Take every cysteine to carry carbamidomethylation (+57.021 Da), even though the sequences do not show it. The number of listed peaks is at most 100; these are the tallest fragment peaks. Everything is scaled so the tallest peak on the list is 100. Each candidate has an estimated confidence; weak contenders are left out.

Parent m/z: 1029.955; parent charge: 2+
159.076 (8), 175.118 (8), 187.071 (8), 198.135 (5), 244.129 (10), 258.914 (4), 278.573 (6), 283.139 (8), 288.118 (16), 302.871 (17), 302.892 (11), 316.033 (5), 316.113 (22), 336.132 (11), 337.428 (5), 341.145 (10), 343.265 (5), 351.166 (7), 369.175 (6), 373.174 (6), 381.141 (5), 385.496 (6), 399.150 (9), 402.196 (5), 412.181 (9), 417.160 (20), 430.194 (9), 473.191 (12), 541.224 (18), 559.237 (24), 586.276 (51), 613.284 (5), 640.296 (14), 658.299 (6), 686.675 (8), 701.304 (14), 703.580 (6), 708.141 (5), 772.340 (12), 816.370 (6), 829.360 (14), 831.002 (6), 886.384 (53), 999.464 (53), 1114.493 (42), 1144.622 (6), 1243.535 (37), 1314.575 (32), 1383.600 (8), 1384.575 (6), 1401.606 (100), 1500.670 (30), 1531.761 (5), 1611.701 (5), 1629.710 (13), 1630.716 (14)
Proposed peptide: AATGEEVSAEDLGGADLHCR[+0.9840]
Assignment confidence: good, 85%
Could also be: none close
Formula: C82H131N25O35S | Calculated mass: 2057.8960 Da | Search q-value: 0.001 | From protein: Methylcrotonoyl-CoA carboxylase beta chain, mitochondrial (Mccc2, Q3ULD5) | Protein positions: 249-268 | Species: Mus musculus | Observed mass: 2057.895 Da
Labelled peaks: 336.132 y2 | 473.191 y3 | 586.276 y4 | 701.304 y5 | 772.340 y6 | 829.360 y7 | 886.384 y8 | 999.464 y9 | 1114.493 y10 | 1243.535 y11 | 1314.575 y12 | 1401.606 y13 | 1500.670 y14 | 1629.710 y15 | 244.129 b3 | 430.194 b5 | 559.237 b6 | 658.299 b7 | 816.370 b9 | 159.076 y1-NH3 | 1383.600 y13-H2O | 1384.575 y13-NH3 | 1611.701 y15-H2O | 283.139 b4-H2O | 412.181 b5-H2O | 541.224 b6-H2O | 640.296 b7-H2O | 402.196 a5 | 187.071 GE internal | 288.118 TGE internal | 316.113 GEE internal | 417.160 TGEE internal | 1630.716 y15 iso1

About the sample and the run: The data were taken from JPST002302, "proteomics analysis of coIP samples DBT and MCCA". Material from Mus musculus was analysed. Sample conditions: treatment: anti-MCCA antibody pull-down. Peptides were generated by digestion with trypsin. Mass spectrometer: Q Exactive. Fragmentation method: HCD.